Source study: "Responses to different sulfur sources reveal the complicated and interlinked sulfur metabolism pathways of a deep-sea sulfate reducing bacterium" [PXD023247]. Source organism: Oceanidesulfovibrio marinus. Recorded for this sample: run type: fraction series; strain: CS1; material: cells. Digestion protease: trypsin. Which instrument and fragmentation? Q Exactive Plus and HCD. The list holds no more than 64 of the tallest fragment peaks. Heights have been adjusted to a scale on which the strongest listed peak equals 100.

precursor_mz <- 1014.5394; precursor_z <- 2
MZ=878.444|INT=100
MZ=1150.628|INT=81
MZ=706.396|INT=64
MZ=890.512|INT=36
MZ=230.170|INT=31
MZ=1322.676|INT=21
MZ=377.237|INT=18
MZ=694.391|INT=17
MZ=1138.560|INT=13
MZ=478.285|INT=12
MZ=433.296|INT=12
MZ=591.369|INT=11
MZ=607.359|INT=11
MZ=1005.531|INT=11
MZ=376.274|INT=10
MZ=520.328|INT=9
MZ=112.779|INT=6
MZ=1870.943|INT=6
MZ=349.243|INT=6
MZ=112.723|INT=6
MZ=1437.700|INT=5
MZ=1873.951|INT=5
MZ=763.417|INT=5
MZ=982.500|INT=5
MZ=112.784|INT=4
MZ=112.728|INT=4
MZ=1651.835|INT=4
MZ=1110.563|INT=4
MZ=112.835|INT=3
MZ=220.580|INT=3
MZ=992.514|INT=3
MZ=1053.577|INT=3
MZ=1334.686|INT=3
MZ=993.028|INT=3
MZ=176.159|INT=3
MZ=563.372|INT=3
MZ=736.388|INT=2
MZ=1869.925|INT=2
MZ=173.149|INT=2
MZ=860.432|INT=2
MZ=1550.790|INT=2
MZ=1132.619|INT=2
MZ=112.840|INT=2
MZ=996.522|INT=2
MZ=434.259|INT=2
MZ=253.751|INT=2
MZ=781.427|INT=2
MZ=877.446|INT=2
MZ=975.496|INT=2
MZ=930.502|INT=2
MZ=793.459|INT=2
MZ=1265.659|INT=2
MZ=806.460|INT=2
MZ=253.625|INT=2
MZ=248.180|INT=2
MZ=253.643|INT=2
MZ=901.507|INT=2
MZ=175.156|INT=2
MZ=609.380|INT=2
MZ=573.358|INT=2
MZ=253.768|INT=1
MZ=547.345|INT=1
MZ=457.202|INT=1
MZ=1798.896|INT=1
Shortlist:
1. [TMT6plex]-FTLDGDPYPVSSSGK[TMT6plex]: 99%
Modified residues: a TMT 6/10/11-plex tag on the N-terminus and a TMT 6/10/11-plex tag on K15
Formula: C86[13C]8H144N18[15N]2O29
Calculated monoisotopic mass: 2027.0617 Da
Intensity explained: 85%
Backbone bonds with an ion: 14 of 14
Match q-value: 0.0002
Neutral mass: 2027.064 Da
Order not fixed by the main ion series: none
Assigned peaks: 376.274 = y1 | 433.296 = y2 | 520.328 = y3 | 607.359 = y4 | 694.391 = y5 | 793.459 = y6 | 890.512 = y7 | 1053.577 = y8 | 1150.628 = y9 | 1265.659 = y10 | 1322.676 = y11 | 1437.700 = y12 | 1550.790 = y13 | 1651.835 = y14 | 377.237 = b1 | 478.285 = b2 | 591.369 = b3 | 706.396 = b4 | 763.417 = b5 | 878.444 = b6 | 975.496 = b7 | 1138.560 = b8 | 1334.686 = b10 | 1132.619 = y9-18 | 573.358 = b3-18 | 860.432 = b6-18 | 349.243 = a1 | 563.372 = a3 | 1110.563 = a8 | 1005.531 = precursor-18(2+) | 230.170 = intact tag